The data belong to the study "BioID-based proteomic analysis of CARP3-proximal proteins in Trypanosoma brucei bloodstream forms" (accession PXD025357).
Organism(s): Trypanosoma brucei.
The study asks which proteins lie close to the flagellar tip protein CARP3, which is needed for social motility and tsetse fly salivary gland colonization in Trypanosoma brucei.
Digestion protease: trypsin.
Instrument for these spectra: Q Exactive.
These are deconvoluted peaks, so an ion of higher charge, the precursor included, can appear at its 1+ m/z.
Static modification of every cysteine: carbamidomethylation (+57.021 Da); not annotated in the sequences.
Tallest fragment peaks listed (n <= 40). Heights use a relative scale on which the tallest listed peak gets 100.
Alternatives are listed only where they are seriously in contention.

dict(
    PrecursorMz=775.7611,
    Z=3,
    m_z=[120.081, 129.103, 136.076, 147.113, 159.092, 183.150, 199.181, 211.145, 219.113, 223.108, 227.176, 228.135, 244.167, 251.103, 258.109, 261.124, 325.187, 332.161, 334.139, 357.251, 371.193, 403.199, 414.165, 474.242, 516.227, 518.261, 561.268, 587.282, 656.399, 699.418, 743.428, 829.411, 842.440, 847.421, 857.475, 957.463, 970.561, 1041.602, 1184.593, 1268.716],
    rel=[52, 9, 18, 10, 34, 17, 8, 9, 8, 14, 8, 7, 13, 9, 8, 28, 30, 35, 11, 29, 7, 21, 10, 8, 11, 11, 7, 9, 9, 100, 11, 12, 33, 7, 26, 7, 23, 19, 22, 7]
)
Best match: FADALESIPINLALNSGLEPIK, probability 0.98
PTMs: none | Calculated monoisotopic mass: 2324.2628 Da | Error: -0.6 ppm | Observed mass: 2324.261 Da
Fragment ions:
m/z 120.081: immonium F
m/z 129.103: y1-H2O+
m/z 147.113: y1+
m/z 219.113: b2+
m/z 258.109: internal ADA
m/z 325.187: internal PIN
m/z 334.139: b3+
m/z 357.251: y3+
m/z 371.193: internal ADAL
m/z 518.261: b5+
m/z 656.399: y6+
m/z 743.428: y7+
m/z 829.411: b8-H2O+
m/z 847.421: b8+
m/z 857.475: y8+
m/z 970.561: y9+
m/z 1041.602: y10+
m/z 1268.716: y12+